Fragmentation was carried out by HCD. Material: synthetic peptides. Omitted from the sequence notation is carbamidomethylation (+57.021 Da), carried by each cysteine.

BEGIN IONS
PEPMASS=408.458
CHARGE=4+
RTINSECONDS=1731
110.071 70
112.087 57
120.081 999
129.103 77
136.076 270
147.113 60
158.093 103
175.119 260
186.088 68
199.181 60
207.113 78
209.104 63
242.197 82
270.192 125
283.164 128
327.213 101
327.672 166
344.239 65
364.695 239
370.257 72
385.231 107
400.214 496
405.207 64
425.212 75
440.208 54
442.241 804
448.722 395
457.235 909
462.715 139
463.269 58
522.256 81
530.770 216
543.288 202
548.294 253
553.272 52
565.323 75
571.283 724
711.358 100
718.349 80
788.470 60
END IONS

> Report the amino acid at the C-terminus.
R, that is, arginine.

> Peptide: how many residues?
The peptide has 13 residues.

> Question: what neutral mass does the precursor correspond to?
1629.803 Da. Working: subtract the proton mass 1.00728 from the m/z, then multiply by 4.

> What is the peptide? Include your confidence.
RIGDEFNAYYARR
Confidence: very high

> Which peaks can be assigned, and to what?
120.081 is imm F, 457.235 is y7++, 442.241 is b4+, 571.283 is b5+, 400.214 is y6++, 448.722 is y7-NH3++, 136.076 is imm Y, 175.119 is y1+, 548.294 is y4-NH3+, 364.695 is y5++, 530.770 is y8++, 543.288 is a5+, 283.164 is y4++, 270.192 is b2+, 385.231 is y3-NH3+, 158.093 is y1-NH3+, 327.213 is b3+, 711.358 is y5-NH3+, 242.197 is a2+, 522.256 is y8-NH3++, 718.349 is b6+, 425.212 is b4-NH3+, 565.323 is y4+, 186.088 is int(NA), 112.087 is imm R-NH3, 553.272 is b5-H2O+

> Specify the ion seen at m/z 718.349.
m/z 718.349 represents b6+, namely the first 6 residues (RIGDEF), charge 1+.